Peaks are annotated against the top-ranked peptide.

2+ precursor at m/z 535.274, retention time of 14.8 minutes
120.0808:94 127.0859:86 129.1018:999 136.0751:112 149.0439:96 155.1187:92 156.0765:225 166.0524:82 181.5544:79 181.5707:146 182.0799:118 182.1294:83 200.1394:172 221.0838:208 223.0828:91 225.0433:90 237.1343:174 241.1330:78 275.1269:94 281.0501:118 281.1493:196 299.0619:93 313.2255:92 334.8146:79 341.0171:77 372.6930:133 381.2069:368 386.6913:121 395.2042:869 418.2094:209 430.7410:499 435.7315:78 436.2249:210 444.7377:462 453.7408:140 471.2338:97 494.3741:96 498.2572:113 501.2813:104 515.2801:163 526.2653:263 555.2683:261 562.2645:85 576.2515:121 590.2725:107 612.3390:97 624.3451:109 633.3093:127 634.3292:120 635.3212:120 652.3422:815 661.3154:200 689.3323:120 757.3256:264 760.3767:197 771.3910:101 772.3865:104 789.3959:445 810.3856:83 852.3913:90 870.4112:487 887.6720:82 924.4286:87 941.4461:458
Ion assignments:
136.0751 immonium Y
182.0799 y1
182.1294 b2-H2O
200.1394 b2
237.1343 int(HV)
275.1269 int(HH)
281.1493 y2
313.2255 b3
386.6913 b7-NH3^2
395.2042 b7^2
418.2094 y3
435.7315 b8-H2O^2
436.2249 b8-NH3^2
444.7377 b8^2
498.2572 b5-NH3
515.2801 b5
526.2653 precursor-H2O^2
555.2683 y4
624.3451 a6
634.3292 b6-H2O
635.3212 b6-NH3
652.3422 b6
757.3256 y6
771.3910 b7-H2O
789.3959 b7
852.3913 y7-H2O
870.4112 y7
941.4461 y8
Proposed sequence: KALSDHHVY (confidence 99%)
Mods: none
Elemental formula: C48H72N14O14
Monoisotopic mass: 1068.5352 Da
Intensity explained: 55%
Cleavages seen: 7 of 8
From protein: Fructose-bisphosphate aldolase C (ALDOC, P09972)
Position in protein: 215-223
Precursor neutral mass: 1068.533 Da
Order taken from the database: S4-D5

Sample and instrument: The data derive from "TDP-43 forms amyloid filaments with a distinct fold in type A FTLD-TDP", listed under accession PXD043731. The sample was prepared from Homo sapiens. Digested with chymotrypsin. Tandem mass spectra were obtained on Orbitrap Eclipse by means of HCD fragmentation.